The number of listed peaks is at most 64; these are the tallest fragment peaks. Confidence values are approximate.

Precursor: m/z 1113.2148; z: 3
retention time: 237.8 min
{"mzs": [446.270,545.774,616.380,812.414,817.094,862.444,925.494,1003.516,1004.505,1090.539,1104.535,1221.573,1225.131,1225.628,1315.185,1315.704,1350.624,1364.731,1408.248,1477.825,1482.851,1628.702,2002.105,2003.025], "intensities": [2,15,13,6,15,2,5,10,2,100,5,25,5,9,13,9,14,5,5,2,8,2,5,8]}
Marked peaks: 446.270 y(4), 616.380 y(6) +GI, 862.444 y(8) +MD, 1090.539 y(10) +PM, 545.774 y(10)^2, 1221.573 y(11) +M, 1350.624 y(12) +E, 1628.702 y(14) +DY, 812.414 b(8), 925.494 b(9) +L, 1364.731 b(13), 1477.825 b(14) +I
Top hit: EAIDQALALKPDVITMDYEMPMMDGITAVR (prob. 65%) or EAIDQAIALKPDVITMDYEMPMMDGITAVR (prob. 20%)
These differ only by I and L, which have the same mass.
Neutral mass: 3336.623 Da

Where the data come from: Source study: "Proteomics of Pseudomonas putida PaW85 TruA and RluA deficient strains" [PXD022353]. Sample source (organism): Pseudomonas putida KT2440. The digesting enzyme was trypsin. Instrument = LTQ Orbitrap XL.